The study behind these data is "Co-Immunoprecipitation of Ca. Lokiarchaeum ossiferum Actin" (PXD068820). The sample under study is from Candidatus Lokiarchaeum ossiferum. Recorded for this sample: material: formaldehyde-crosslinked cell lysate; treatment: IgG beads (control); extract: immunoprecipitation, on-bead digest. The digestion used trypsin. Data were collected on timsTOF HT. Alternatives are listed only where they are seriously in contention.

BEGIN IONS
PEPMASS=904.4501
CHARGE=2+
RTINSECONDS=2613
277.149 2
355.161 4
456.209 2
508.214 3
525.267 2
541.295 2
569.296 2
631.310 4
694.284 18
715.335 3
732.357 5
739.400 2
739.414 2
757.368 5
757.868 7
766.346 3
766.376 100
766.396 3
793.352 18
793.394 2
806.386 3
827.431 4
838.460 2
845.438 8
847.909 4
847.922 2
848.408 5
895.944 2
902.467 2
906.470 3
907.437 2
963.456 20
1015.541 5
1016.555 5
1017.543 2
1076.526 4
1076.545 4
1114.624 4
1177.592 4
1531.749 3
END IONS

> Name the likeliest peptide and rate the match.
LYPEQTLGIVGESGC[+57.0215]GK - very high

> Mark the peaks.
355.16 -> internal-PEQ, 456.21 -> internal-PEQT, 508.21 -> y5+, 569.30 -> internal-PEQTL, 631.31 -> b5+, 694.28 -> y7+, 715.34 -> b6-NH3+, 732.36 -> b6+, 757.37 -> y15-H2O++, 757.87 -> y15-NH3++, 766.38 -> y15++, 793.35 -> y8+, 827.43 -> b7-H2O+, 845.44 -> b7+, 847.91 -> y16++, 848.41 -> y16++ 13C, 895.94 -> prec-NH3++, 902.47 -> b8+, 963.46 -> y10+, 1015.54 -> b9+, 1076.55 -> y11+, 1114.62 -> b10+, 1177.59 -> y12+, 1531.75 -> y15+

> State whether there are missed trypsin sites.
No, none.